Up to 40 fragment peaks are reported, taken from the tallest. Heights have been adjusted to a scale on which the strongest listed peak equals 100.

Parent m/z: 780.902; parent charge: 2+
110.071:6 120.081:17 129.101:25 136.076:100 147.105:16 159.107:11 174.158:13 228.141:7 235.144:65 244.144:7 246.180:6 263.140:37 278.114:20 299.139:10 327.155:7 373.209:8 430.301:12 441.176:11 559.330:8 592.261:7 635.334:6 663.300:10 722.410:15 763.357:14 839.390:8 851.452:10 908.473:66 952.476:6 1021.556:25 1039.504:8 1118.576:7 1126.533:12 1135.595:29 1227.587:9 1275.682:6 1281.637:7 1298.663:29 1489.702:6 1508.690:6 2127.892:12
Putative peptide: VYYNLGEYELAVK, 0.99
Mods: none
Elemental formula: C74H109N15O22
Calculated mass: 1559.7872 Da
Cleavages seen: 8 of 12
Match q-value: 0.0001
Observed mass: 1559.789 Da
Fragment ions:
- 129.101: y1-H2O
- 136.076: immonium Y
- 235.144: a2
- 246.180: y2
- 263.140: b2
- 278.114: internal YN
- 430.301: y4
- 441.176: internal YYN
- 722.410: y6
- 839.390: b7
- 851.452: y7
- 908.473: y8
- 1021.556: y9
- 1118.576: y10-NH3
- 1135.595: y10
- 1281.637: y11-NH3
- 1298.663: y11

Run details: The digesting enzyme was trypsin.